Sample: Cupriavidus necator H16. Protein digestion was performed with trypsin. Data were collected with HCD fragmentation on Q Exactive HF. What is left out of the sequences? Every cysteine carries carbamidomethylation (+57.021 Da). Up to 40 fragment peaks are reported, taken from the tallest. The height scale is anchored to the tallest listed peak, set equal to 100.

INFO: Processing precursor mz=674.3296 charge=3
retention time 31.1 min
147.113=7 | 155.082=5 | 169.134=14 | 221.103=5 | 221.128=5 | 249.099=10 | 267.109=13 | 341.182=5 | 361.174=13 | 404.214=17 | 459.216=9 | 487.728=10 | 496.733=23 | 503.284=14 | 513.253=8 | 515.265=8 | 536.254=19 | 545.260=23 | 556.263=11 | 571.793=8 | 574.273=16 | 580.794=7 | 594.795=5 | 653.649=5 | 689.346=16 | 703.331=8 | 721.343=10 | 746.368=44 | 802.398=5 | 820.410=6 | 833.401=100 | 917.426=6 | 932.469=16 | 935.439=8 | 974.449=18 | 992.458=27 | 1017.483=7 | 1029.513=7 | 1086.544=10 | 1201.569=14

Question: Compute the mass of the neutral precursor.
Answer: Multiplying (m/z − 1.00728) by 3 gives a neutral mass of 2019.967 Da.

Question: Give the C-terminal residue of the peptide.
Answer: Lysine [K].

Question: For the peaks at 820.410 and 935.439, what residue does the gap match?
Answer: Taking the difference yields 115.029, in agreement with aspartate (D), residue mass 115.027.

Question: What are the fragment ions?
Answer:
- 147.113: y1 +K
- 404.214: y4 +GAE
- 503.284: y5 +V
- 689.346: y7 +GE
- 746.368: y8 +G
- 833.401: y9 +S
- 932.469: y10 +V
- 1029.513: y11 +P
- 515.265: y11++
- 1086.544: y12 +G
- 1201.569: y13 +D
- 267.109: b2 +EH
- 574.273: b5 +GLH
- 721.343: b6 +F
- 361.174: b6++
- 820.410: b7 +V
- 935.439: b8 +D
- 992.458: b9 +G
- 496.733: b9++
- 545.260: b10++ +P
- 594.795: b11++ +V
- 249.099: b2-H2O
- 556.263: b5-H2O
- 703.331: b6-H2O
- 802.398: b7-H2O
- 917.426: b8-H2O
- 459.216: b8-H2O++
- 974.449: b9-H2O
- 487.728: b9-H2O++
- 536.254: b10-H2O++
- 155.082: int(GP)
- 341.182: int(GPVS)

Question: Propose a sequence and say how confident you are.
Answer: EHGLHFVDGPVSGGEVGAEK
Assignment confidence: 99%

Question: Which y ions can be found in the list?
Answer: y1, y4, y5, y7, y8, y9, y10, y11, y12 and y13.

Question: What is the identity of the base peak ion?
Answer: m/z: 833.401 | Ion: y9 | Description: the last 9 residues (SGGEVGAEK), charge 1+

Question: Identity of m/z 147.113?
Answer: m/z 147.113, ion y1, the last residue (K), charge 1+.

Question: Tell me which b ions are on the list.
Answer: b2, b5, b6, b7, b8, b9, b10 and b11.